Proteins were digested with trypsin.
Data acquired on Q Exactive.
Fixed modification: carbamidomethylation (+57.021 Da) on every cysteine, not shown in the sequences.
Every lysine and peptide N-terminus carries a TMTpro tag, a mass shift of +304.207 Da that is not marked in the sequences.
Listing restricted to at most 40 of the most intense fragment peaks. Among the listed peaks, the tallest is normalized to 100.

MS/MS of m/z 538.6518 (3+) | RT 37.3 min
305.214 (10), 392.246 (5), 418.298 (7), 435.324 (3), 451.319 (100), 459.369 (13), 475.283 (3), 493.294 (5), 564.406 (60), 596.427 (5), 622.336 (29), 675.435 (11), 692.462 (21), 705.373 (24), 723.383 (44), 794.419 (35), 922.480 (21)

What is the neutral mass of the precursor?
M = (m/z − 1.00728) × 3 = 1612.934 Da.

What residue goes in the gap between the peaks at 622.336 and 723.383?
Observed difference: 101.047. Matching residue: threonine (T). Residue mass: 101.048.

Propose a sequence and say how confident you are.
STETAQQLK
Conf.: 99%
Alternatives: none found

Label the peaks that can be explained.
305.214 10 intact tag
392.246 5 b1
418.298 7 none
435.324 3 none
451.319 100 y1
459.369 13 none
475.283 3 b2-H2O
493.294 5 b2
564.406 60 y2
596.427 5 none
622.336 29 b3
675.435 11 y3-NH3
692.462 21 y3
705.373 24 b4-H2O
723.383 44 b4
794.419 35 b5
922.480 21 b6

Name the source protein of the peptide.
Negative elongation factor A (NELFA, Q9H3P2), residues 182 to 190.